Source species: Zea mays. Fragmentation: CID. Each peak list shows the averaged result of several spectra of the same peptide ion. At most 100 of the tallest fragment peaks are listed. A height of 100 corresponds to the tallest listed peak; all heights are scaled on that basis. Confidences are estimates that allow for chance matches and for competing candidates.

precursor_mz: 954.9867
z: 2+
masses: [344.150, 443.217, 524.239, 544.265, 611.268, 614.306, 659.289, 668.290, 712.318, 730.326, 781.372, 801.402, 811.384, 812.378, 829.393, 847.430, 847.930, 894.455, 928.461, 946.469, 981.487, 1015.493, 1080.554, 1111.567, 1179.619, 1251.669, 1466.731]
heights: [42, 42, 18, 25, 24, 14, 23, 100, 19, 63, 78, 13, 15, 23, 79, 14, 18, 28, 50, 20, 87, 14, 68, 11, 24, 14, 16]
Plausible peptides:
* SQQVTDAVVSILGSFDSR [very strong]
Modifications: none; Theoretical neutral mass: 1907.9589 Da; Intensity explained: 93%; Backbone bonds with an ion: 13 of 17
Fragment assignments:
  344.150 b3+
  443.217 b4+
  524.239 y4+
  544.265 b5+
  611.268 y5+
  659.289 b6+
  668.290 y6+
  712.318 b7-H2O+
  730.326 b7+
  781.372 y7+
  801.402 a8+
  811.384 b8-H2O+
  829.393 b8+
  847.430 y16++
  847.930 y16++ M+1
  894.455 y8+
  928.461 b9+
  946.469 parent-NH3++
  981.487 y9+
  1015.493 b10+
  1080.554 y10+
  1179.619 y11+
  1466.731 y14+